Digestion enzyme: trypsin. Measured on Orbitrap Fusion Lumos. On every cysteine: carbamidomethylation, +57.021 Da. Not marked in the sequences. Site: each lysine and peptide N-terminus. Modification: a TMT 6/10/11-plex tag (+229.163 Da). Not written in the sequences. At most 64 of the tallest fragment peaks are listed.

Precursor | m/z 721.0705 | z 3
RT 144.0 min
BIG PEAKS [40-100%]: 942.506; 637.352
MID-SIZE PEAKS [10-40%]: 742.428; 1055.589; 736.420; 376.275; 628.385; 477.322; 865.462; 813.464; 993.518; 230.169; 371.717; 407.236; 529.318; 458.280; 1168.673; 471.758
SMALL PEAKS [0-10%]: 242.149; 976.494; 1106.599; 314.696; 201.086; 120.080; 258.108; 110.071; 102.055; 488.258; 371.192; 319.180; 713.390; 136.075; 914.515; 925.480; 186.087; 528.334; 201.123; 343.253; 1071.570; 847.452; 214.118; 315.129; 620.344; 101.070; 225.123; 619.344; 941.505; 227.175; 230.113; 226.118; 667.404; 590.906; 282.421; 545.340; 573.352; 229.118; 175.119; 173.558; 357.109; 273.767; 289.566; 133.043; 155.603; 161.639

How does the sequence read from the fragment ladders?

Precursor m/z = 721.0705, charge = 3+, neutral mass = 2160.190 Da.

y series (read from the C-terminus; start 19.018, water plus a proton):
y1 376.275: +357.257 = K(+229.16)
y2 477.322: +101.047 = T
y3 637.352: +160.030 = C(+57.02)
y4 736.420: +99.068 = V
y5 865.462: +129.042 = E
y6 993.518: +128.056 = Q
y7 1106.599: +113.081 = L/I
Beyond the last y ion, up to the whole peptide (MH+): 1054.60 = a gap, left open

b ladder as read from the N-terminus, with a proton (1.007) as the base:
b1 343.253: +342.246 = L/I with the terminal +229.16
b2 458.280: +115.027 = D
b3 529.318: +71.038 = A
b4 628.385: +99.067 = V
b5 742.428: +114.043 = N
b6 813.464: +71.036 = A
b7 942.506: +129.042 = E
b8 1055.589: +113.083 = L/I
b9 1168.673: +113.084 = L/I

Result: IDAVNAEIIQEVCTK, 2160.187 Da (calculated). These steps cannot tell L from I.

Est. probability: 99%
Labelled peaks: imm Q = 101.070, imm E = 102.055, imm C(cam) = 133.043, int. NA = 186.087, int. AE = 201.086, int. EV-CO = 201.123, int. VN = 214.118, int. II = 227.175, int. EV = 229.118, int. QE-CO = 230.113, whole tag = 230.169, int. IQ = 242.149, int. QE = 258.108, int. NAE = 315.129, y3^2+ = 319.180, b1 = 343.253, int. IQE = 371.192, y1 = 376.275, b2 = 458.280, y2 = 477.322, y6-H2O^2+ = 488.258, b3 = 529.318, y3-H2O = 619.344, b4 = 628.385, y3 = 637.352, y4 = 736.420, b5 = 742.428, b6 = 813.464, y5-H2O = 847.452, y5 = 865.462, a7 = 914.515, b7-NH3 = 925.480, b7 = 942.506, y6-NH3 = 976.494, y6 = 993.518, b8 = 1055.589, y7 = 1106.599, b9 = 1168.673